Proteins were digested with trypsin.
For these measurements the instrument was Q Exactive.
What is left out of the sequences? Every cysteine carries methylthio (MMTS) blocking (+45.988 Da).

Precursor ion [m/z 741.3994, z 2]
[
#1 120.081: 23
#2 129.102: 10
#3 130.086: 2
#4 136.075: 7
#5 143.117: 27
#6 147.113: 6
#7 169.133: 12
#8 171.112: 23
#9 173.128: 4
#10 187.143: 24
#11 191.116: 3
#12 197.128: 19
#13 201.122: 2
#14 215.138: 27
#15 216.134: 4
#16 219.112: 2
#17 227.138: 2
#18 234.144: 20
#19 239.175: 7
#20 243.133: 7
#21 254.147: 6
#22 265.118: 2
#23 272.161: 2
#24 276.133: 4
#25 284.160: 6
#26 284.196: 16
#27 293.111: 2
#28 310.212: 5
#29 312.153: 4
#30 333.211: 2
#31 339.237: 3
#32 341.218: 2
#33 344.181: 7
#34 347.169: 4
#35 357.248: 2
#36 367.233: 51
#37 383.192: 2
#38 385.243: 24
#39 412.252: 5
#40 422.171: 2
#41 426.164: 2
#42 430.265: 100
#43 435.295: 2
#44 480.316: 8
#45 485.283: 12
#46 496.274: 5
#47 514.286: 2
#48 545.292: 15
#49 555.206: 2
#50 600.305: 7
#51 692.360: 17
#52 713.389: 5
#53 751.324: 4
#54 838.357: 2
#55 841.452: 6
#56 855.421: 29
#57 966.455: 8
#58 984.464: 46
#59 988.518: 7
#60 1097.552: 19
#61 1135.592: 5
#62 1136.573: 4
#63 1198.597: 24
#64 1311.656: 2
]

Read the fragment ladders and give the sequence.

With m/z 741.3994 and charge 2+, the precursor has a neutral mass of 1480.784 Da.

y series, reading in from the C-terminus, initial value water plus a proton (19.018):
y1 147.113: +128.095 = K
y2 234.144: +87.031 = S
y3 333.211: +99.067 = V
y4 430.265: +97.054 = P
y5 545.292: +115.027 = D
y6 692.360: +147.068 = F
y7 855.421: +163.061 = Y
y8 984.464: +129.043 = E
y9 1097.552: +113.088 = L/I
y10 1198.597: +101.045 = T
The whole peptide (MH+) lies 283.19 above the last y ion, matching unidentified residues

b series, reading in from the N-terminus, initial value a proton (1.007):
b2 171.112: +170.105 = possibly A + V, or G + L/I
b3 284.196: +113.084 = L/I
b4 385.243: +101.047 = T

Result: {170.105}LTLEYFDPVSK, incomplete where a mass is shown. L = Leu or Ile.

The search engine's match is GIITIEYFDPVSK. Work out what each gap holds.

- GI: calculated 170.106, observed 170.105
The peptide's calculated mass is 1480.781 Da.

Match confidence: confident, 99%
Annotated peaks: 147.113 [y1 +K] | 234.144 [y2 +S] | 333.211 [y3 +V] | 430.265 [y4 +P] | 545.292 [y5 +D] | 692.360 [y6 +F] | 855.421 [y7 +Y] | 984.464 [y8 +E] | 1097.552 [y9 +I] | 1198.597 [y10 +T] | 171.112 [b2 +GI] | 284.196 [b3 +I] | 385.243 [b4 +T] | 129.102 [y1-18] | 130.086 [y1-17] | 216.134 [y2-18] | 412.252 [y4-18] | 966.455 [y8-18] | 367.233 [b4-18] | 480.316 [b5-18] | 143.117 [a2] | 357.248 [a4] | 169.133 [int. PV-28] | 187.143 [int. IT-28] | 197.128 [int. PV] | 215.138 [int. IT] | 243.133 [int. IE] | 265.118 [int. EY-28] | 284.160 [int. PVS] | 293.111 [int. EY] | 312.153 [int. DPV] | 344.181 [int. TIE] | 426.164 [int. YFD] | 555.206 [int. EYFD] | 120.081 [imm. F] | 136.075 [imm. Y]